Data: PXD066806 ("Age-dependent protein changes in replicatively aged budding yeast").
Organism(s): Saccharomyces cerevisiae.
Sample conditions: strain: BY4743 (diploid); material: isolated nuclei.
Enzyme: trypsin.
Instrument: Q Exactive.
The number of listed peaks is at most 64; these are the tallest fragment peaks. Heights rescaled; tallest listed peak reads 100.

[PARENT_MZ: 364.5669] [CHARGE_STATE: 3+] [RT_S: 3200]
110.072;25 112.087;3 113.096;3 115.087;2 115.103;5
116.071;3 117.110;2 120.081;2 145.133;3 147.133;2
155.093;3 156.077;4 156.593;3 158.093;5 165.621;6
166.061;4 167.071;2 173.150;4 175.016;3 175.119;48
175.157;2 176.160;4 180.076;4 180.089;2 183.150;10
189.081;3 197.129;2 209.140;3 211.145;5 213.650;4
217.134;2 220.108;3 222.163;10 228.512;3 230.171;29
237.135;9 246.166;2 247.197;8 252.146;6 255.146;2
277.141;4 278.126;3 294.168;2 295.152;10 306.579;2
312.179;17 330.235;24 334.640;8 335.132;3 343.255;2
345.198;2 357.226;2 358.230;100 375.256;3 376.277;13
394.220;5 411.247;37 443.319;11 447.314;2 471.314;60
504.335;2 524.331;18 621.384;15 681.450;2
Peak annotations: 175.119 y(1), 312.179 y(2), 156.593 y(2)^2, 411.247 y(3), 524.331 y(4), 621.384 y(5), 358.230 b(1), 471.314 b(2), 681.450 b(4), 158.093 y(1)-NH3, 294.168 y(2)-H2O, 295.152 y(2)-NH3, 394.220 y(3)-NH3, 330.235 a(1), 443.319 a(2), 183.150 int. IP-CO, 209.140 int. VH-CO, 211.145 int. IP, 237.135 int. VH, 110.072 imm H, 112.087 imm R-NH3, 230.171 tag ion
Suggested sequence: (+229.16)-QIPIVHR
Estimated confidence: 99%
Close rivals: nothing close
Calculated monoisotopic mass: 1090.6814 Da | Precursor mass error: -2.3 ppm | Explained intensity: 74% | Bonds covered: 6 of 6 | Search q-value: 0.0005 | Protein match: Signal peptidase complex catalytic subunit SEC11 (SEC11, P15367) | Neutral mass: 1090.679 Da